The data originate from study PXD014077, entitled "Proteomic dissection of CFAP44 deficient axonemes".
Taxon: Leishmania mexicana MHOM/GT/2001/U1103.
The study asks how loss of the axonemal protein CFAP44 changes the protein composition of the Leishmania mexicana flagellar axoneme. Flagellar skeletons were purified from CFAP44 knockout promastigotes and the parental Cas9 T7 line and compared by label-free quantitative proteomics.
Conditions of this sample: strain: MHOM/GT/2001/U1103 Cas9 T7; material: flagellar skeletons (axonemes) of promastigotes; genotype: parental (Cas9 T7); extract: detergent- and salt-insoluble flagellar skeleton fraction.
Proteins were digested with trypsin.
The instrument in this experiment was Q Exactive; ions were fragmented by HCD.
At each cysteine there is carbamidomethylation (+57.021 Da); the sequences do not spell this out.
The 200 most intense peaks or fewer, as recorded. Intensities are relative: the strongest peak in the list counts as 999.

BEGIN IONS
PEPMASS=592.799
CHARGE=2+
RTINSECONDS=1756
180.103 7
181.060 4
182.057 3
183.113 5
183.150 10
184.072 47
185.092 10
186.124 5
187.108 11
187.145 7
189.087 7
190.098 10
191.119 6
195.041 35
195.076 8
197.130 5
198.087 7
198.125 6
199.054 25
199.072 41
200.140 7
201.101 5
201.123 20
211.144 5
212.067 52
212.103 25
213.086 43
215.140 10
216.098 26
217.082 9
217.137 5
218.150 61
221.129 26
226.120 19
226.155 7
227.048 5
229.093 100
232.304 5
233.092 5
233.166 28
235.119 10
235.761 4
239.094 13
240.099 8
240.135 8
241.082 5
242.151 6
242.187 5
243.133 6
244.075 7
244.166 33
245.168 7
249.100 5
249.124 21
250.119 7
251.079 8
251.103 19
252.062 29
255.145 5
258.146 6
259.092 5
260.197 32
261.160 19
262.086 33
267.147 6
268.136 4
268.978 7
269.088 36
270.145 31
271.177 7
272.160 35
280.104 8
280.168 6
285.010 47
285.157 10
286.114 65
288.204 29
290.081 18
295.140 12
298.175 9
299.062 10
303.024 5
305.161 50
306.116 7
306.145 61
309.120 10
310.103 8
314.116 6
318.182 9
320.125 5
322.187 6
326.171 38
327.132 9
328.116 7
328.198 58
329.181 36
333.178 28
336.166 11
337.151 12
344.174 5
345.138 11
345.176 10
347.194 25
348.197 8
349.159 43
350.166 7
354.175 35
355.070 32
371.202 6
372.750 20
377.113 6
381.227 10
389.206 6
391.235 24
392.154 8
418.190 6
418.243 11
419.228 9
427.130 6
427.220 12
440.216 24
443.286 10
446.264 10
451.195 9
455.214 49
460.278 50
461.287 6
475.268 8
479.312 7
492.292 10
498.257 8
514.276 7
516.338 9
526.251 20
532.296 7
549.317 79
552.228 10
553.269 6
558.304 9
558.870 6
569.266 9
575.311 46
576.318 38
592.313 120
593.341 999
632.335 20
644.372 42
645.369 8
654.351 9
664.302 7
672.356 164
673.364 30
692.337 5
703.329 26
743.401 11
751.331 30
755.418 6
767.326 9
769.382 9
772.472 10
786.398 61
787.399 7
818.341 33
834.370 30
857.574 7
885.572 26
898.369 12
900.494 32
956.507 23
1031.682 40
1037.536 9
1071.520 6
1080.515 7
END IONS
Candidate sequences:
  NNGLNPDLEAK: 99%
Modified residues: none
Calculated mass: 1183.5833 Da
Explained intensity: 23%
Bonds covered: 8 of 10
From protein: Alanine--tRNA ligase (LMXM_22_1540, E9AVY6)
Position in protein: 144-154
Stretches of unproven order: A10-K11
Fragment assignments: y2 at 218.150; y3 at 347.194; y4 at 460.278; y5 at 575.311; y6 at 672.356; y7 at 786.398; y9 at 956.507; b2 at 229.093; b3 at 286.114; y2-H2O at 200.140; y2-NH3 at 201.123; y3-H2O at 329.181; y6-H2O at 654.351; y7-NH3 at 769.382; b2-NH3 at 212.067; b3-NH3 at 269.088; a2 at 201.101; int. NGL at 285.157; int. PDL at 326.171; int. NPD at 327.132; int. LNPD at 440.216; int. PDLE at 455.214; int. PDLEA at 526.251; y3 iso1 at 348.197; y6 iso1 at 673.364; y7 iso1 at 787.399